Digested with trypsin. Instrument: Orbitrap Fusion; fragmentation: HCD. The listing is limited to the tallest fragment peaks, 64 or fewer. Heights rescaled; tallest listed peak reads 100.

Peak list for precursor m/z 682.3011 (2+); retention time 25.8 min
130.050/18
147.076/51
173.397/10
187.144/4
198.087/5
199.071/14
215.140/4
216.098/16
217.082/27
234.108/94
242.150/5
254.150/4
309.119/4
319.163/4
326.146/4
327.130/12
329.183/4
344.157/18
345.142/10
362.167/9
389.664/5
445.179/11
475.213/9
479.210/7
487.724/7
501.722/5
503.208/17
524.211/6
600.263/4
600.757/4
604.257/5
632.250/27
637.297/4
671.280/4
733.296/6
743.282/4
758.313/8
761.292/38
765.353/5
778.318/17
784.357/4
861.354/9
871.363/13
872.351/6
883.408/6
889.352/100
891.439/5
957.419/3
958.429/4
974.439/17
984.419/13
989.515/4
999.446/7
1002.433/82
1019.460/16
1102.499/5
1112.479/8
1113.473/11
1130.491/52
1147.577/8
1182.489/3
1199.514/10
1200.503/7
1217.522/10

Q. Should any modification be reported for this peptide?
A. No.

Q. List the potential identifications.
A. MSFHEEQLQSQ
Match confidence: 0.99

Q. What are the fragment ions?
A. 147.076 = y1, 234.108 = y2, 362.167 = y3, 503.208 = b4, 632.250 = b5, 761.292 = b6, 889.352 = b7, 445.179 = b7^2, 1002.433 = b8, 501.722 = b8^2, 1130.491 = b9, 1217.522 = b10, 130.050 = y1-17, 216.098 = y2-18, 217.082 = y2-17, 344.157 = y3-18, 345.142 = y3-17, 743.282 = b6-18, 984.419 = b8-18, 1112.479 = b9-18, 1113.473 = b9-17, 1199.514 = b10-18, 1200.503 = b10-17, 600.263 = b10-18^2, 600.757 = b10-17^2, 475.213 = a4, 604.257 = a5, 733.296 = a6, 861.354 = a7, 974.439 = a8, 1102.499 = a9, 242.150 = internal QL, 329.183 = internal LQS, 524.211 = internal HEEQ

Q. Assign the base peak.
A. The signal at m/z 889.352 is annotated b7: the first 7 residues (MSFHEEQ), charge 1+.

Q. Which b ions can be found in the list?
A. b4, b5, b6, b7, b8, b9 and b10.